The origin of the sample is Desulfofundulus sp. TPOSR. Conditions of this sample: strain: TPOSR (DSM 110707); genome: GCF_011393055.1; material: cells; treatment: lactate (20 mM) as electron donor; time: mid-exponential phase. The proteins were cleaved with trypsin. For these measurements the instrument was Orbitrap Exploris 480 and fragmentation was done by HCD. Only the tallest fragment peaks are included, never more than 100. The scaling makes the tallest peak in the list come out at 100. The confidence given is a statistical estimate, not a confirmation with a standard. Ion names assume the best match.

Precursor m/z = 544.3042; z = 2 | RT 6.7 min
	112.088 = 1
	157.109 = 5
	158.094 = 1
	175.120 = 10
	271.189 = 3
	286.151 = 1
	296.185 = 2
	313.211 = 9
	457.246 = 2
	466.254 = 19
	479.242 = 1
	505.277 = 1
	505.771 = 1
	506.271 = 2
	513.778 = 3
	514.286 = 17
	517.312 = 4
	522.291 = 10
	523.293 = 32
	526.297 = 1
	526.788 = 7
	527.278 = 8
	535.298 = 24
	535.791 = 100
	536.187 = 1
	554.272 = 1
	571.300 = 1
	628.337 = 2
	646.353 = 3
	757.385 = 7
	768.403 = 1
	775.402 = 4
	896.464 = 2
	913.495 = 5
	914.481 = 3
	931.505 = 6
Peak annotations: [(535.791, "parent-NH3^2+"), (535.298, "parent-H2O^2+"), (466.254, "y7^2+"), (175.120, "y1"), (313.211, "b2"), (757.385, "y6-H2O"), (931.505, "y7"), (913.495, "b7"), (157.109, "y1-H2O"), (775.402, "y6"), (517.312, "y4"), (914.481, "y7-NH3"), (646.353, "y5"), (896.464, "b7-NH3"), (457.246, "b7^2+"), (296.185, "b2-NH3"), (628.337, "y5-H2O"), (112.088, "imm R-NH3"), (158.094, "y1-NH3"), (554.272, "b4-NH3"), (768.403, "b6-NH3"), (571.300, "b4"), (286.151, "b4^2+")]
Likeliest peptide: RREETLQR
Confidence: 99%
Modified residues: none
Theoretical neutral mass: 1086.5894 Da
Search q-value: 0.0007
Neutral mass: 1086.594 Da